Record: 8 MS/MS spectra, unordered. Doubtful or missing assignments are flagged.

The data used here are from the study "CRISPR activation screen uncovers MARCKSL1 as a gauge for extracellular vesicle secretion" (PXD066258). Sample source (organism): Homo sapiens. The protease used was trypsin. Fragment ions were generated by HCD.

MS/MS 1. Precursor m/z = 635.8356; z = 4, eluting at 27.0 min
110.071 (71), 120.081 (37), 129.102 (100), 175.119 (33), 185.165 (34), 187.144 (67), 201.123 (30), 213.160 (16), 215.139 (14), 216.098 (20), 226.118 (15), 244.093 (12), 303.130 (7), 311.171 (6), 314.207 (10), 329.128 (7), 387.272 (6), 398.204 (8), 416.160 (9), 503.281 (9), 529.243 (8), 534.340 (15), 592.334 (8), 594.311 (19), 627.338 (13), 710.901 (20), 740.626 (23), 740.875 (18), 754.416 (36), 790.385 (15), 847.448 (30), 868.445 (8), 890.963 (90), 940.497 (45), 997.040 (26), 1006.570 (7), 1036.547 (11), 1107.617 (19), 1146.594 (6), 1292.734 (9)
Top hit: MSQSIIVSGESGAGKTENTKFVLR selected as M+1, probability 0.99
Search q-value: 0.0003
Source protein: Unconventional myosin-VI (MYO6, Q9UM54)
Assignments: imm(F) 120.081 | y1 175.119 | int(IV-CO) 185.165 | int(SI) 201.123 | int(IV) 213.160 | int(SQ) 216.098 | int(EN) 244.093 | int(SQS) 303.130 | int(SII) 314.207 | b3-H2O 329.128 | y3 387.272 | b4-H2O 416.160 | y14+++ 503.281 | b5-H2O 529.243 | y4 534.340 | y17+++ 594.311 | y18+++ 627.338 | y13++ 710.901 | y14++ 754.416 | y16++ 847.448 | y17++ 890.963 | y18++ 940.497 | y19++ 997.040 | y8 1006.570 | y9 1107.617 | y11 1292.734

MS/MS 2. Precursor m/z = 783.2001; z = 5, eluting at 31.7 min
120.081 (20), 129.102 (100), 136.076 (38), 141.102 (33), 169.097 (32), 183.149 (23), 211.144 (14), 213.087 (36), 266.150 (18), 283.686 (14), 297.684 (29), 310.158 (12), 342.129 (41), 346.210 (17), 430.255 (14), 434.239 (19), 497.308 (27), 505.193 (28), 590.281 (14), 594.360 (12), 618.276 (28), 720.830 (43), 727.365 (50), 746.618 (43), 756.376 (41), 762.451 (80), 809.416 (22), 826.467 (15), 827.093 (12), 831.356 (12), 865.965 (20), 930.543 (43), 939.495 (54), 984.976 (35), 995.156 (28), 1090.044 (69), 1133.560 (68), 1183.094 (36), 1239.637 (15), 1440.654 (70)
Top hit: ASKPLPPAPAPDEYLVSPITGEKIPASK[Biotin]MQEHMR, probability 0.35 or none of these, probability 0.65
Assignments: imm(Y) 136.076 | int(PA-CO) 141.102 | int(PA) 169.097 | int(PL-CO) 183.149 | int(PL) 211.144 | int(PD) 213.087 | int(PPA) 266.150 | b6++ 297.684 | int(PDE) 342.129 | b7++ 346.210 | b9++ 430.255 | int(PPAPA) 434.239 | b5 497.308 | int(PDEY) 505.193 | b6 594.360 | int(PDEYL) 618.276 | y10++ 720.830 | b8 762.451 | y6 831.356 | b10 930.543 | y15++ 984.976 | y17++ 1090.044 | y18++ 1133.560 | y19++ 1183.094 | y20++ 1239.637 | y10 1440.654

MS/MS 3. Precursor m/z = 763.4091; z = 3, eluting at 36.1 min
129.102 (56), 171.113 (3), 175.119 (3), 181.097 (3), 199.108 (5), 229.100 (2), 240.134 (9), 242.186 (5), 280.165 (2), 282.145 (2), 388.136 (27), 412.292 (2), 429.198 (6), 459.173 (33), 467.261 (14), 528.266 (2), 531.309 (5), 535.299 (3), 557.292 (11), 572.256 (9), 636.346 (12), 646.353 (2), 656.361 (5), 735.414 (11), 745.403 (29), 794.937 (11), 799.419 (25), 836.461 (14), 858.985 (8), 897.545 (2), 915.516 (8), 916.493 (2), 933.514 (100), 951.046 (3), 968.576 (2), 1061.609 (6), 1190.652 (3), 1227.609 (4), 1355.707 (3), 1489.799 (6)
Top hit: C[Pyro-carbamidomethyl]LMALKVPTTEKPTVTVNFR, probability 0.70 or none of these, probability 0.30
Assignments: int(PT-CO) 171.113 | y1 175.119 | int(PT-H2O) 181.097 | int(PT) 199.108 | a2 229.100 | int(LK) 242.186 | b3 388.136 | int(ALKV) 412.292 | int(PTTE) 429.198 | b4 459.173 | y8++ 467.261 | y9++ 531.309 | y4 535.299 | int(PTTEK) 557.292 | b5 572.256 | y5 636.346 | y11++ 646.353 | y6 735.414 | y13++ 745.403 | y14++ 794.937 | b7 799.419 | y7 836.461 | y15++ 858.985 | y8-NH3 916.493 | y8 933.514 | y17++ 951.046 | y9 1061.609 | y10 1190.652 | b11 1227.609 | b12 1355.707 | y13 1489.799

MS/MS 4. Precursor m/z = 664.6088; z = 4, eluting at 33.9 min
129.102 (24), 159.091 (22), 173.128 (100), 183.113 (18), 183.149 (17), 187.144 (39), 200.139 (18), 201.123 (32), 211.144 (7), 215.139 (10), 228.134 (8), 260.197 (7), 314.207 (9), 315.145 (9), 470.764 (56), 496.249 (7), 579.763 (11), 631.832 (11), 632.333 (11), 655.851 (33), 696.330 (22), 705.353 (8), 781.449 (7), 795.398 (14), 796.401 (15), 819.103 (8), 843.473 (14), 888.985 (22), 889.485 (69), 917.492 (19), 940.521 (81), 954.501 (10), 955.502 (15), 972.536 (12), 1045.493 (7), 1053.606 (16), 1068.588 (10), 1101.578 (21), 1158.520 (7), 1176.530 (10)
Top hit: SLEAARGN[Deamidated]GTSMISLIIPPKDQISR, probability 0.75 or none of these, probability 0.25
Assignments: a2 173.128 | b2-H2O 183.113 | int(IP-CO) 183.149 | b2 201.123 | int(IP) 211.144 | int(ISL) 314.207 | y8++ 470.764 | b12-H2O++ 579.763 | y23+++ 819.103 | y7 843.473 | y8 940.521 | b19++ 955.502 | b11 1045.493 | y9 1053.606 | b12-H2O 1158.520 | b12 1176.530

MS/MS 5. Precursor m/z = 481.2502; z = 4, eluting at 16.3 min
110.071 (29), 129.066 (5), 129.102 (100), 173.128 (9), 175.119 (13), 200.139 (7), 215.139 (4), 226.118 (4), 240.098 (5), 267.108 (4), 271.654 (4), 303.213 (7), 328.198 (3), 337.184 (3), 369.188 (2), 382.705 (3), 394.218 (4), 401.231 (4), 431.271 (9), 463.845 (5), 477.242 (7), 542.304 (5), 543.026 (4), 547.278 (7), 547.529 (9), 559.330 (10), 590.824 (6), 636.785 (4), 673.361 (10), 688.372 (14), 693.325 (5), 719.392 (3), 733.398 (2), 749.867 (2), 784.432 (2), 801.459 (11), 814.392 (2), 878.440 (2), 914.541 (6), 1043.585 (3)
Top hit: HIRLEN[Deamidated]NENKPVTNSR, probability 0.65 or HIRLENN[Deamidated]ENKPVTNSR, probability 0.10 or none of these, probability 0.25
The fragments leave the site open.
Assignments under the best match: imm(H) 110.071 | y1 175.119 | y6++ 337.184 | b6++ 382.705 | y7++ 401.231 | y4 477.242 | y6 673.361 | y7-NH3 784.432 | y7 801.459 | b7 878.440

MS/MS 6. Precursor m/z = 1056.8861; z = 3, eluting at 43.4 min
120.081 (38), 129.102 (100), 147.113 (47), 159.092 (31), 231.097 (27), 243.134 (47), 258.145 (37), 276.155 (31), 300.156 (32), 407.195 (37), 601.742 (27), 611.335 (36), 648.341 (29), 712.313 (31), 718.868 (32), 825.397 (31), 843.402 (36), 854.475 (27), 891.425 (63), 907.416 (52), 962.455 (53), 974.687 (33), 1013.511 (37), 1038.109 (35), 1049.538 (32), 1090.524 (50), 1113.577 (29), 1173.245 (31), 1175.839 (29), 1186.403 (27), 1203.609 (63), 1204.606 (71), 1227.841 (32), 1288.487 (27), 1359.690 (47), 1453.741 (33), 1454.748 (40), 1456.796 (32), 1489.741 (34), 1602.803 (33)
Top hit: ELGSVDEILGPLTEILEGVLQADQQLMEK selected as M+1, probability 0.99
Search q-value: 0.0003
Source protein: Nucleoporin NUP188 (NUP188, Q5SRE5)
Assignments: y1-H2O 129.102 | y1 147.113 | int(TE) 231.097 | b2 243.134 | y2-H2O 258.145 | y2 276.155 | b3 300.156 | y3 407.195 | y5 648.341 | b7-H2O 712.313 | b8-H2O 825.397 | b8 843.402 | y7 891.425 | y8 962.455 | b10 1013.511 | y9 1090.524 | y10 1203.609 | y10 13C 1204.606 | y12 1359.690 | b14 1453.741 | y27-NH3++ 1454.748

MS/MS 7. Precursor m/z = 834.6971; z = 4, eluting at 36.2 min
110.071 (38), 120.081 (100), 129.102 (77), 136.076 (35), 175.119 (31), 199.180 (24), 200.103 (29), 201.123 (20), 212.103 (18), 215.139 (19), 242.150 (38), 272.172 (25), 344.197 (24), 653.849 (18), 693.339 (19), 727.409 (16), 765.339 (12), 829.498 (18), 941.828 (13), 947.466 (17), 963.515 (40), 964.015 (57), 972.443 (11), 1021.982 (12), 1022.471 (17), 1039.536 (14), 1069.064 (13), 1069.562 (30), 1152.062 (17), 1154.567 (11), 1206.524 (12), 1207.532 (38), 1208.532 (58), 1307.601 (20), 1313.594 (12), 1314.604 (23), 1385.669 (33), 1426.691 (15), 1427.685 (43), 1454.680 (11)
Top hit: TGKNNVLIVC[Carbamidomethyl]VPNPPIDEKNATMPVTMLIR selected as M+1, probability 0.60 or none of these, probability 0.40
Assignments: y1 175.119 | b7 727.409 | y7 829.498 | y17++ 963.515 | y17++ 13C 964.015 | y19++ 1069.064 | y19++ 13C 1069.562

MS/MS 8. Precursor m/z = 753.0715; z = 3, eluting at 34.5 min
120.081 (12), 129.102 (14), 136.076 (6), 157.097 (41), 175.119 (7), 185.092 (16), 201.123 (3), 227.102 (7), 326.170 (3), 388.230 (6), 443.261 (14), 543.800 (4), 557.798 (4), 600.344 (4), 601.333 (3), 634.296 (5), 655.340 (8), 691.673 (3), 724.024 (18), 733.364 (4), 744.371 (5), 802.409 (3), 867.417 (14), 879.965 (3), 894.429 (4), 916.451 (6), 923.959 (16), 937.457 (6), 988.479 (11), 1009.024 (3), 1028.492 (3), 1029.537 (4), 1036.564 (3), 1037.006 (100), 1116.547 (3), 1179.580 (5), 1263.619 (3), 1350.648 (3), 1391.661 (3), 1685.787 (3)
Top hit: EIRDKFPEVIINFPDPAQK selected as M+1, probability 0.90
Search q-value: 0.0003
Source protein: Vigilin (HDLBP, Q00341)
Assignments: imm(F) 120.081 | y1-H2O 129.102 | y4 443.261 | b9++ 557.798 | y6 655.340 | y7 802.409 | y8 916.451 | y9 1029.537